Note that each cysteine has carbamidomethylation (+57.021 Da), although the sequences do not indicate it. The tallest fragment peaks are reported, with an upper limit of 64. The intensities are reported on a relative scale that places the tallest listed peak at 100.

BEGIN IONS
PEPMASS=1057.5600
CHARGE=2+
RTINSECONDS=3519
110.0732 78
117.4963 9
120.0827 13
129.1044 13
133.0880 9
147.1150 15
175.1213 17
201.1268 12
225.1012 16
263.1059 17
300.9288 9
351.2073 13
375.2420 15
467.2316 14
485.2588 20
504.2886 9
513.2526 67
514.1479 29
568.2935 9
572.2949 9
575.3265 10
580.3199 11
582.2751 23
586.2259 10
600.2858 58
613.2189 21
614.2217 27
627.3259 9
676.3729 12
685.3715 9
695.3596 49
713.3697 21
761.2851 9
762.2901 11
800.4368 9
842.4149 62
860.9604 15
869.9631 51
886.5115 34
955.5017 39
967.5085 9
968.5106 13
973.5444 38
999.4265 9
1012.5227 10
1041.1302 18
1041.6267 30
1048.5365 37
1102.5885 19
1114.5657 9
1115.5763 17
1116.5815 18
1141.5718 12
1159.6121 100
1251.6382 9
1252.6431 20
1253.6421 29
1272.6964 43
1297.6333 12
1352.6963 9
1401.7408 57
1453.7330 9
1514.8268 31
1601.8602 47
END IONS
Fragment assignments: 175.1213: y1; 375.2420: y3; 504.2886: y4; 575.3265: y5; 676.3729: y6; 886.5115: y8; 973.5444: y9; 1102.5885: y10; 1159.6121: y11; 1272.6964: y12; 1401.7408: y13; 1514.8268: y14; 1601.8602: y15; 869.9631: y16++; 263.1059: b2; 513.2526: b4; 600.2858: b5; 713.3697: b6; 842.4149: b7; 955.5017: b8; 1012.5227: b9; 1141.5718: b10; 860.9604: y16-H2O++; 582.2751: b5-H2O; 695.3596: b6-H2O; 485.2588: a4; 685.3715: a6; 201.1268: internal SI; 225.1012: internal HS; 467.2316: internal HSIE; 110.0732: Imm-H; 120.0827: Imm-F
Candidates:
  DFIHSIEIGESPLTAESIR, probability 99%
Elemental formula: C93H148N24O32
Precursor mass error: +17.2 ppm
Share of listed intensity explained: 68%
Bond coverage: 15 of 18
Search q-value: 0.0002
Observed mass: 2113.105 Da
Stretches of unproven order: D1-F2, P12-L13, S17-I18

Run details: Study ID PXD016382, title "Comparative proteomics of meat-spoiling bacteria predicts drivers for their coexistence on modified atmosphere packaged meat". Experimental condition: material: bacterial cells; medium: meat simulation medium; time: exponential growth phase. Proteolysis: trypsin. Instrument = Q Exactive HF-X; fragmentation = HCD.